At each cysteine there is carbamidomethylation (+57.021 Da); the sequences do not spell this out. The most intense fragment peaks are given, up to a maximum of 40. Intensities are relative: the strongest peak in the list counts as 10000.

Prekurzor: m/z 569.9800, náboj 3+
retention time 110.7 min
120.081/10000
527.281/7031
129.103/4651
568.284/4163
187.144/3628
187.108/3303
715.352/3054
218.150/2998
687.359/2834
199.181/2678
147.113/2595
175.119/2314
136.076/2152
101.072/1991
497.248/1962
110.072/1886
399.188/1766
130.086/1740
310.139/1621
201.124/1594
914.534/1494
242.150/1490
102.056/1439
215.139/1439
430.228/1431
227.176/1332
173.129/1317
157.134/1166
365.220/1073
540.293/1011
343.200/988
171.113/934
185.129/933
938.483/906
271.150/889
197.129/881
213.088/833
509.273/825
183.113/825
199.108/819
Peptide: TLQLAVAINQEPPDAK
How sure: high
Chemical formula: C75H126N20O25 | Calculated mass: 1706.9203 Da | Share of listed intensity explained: 45% | Bond coverage: 6 of 15 | Protein's organism: Homo sapiens | Residues the ladder does not order: T1-L2, L4-E11, P13-D14
Peak labels:
m/z 147.113: y1
m/z 218.150: y2
m/z 430.228: y4
m/z 527.281: y5
m/z 215.139: b2
m/z 343.200: b3
m/z 129.103: y1-H2O
m/z 130.086: y1-NH3
m/z 201.124: y2-NH3
m/z 509.273: y5-H2O
m/z 497.248: y9-H2O++
m/z 197.129: b2-H2O
m/z 187.144: a2
m/z 242.150: AVA internal
m/z 310.139: PPD internal
m/z 101.072: immonium Q
m/z 102.056: immonium E

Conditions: The sample under study is from Homo sapiens. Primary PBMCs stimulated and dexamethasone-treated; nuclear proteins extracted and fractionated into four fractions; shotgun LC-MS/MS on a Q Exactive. Conditions of this sample: material: peripheral blood mononuclear cells; treatment: inflammatory stimulation plus dexamethasone; extract: nuclear proteins; method: Q Exactive LC-MS/MS. Digestion: trypsin. Frag. method: HCD.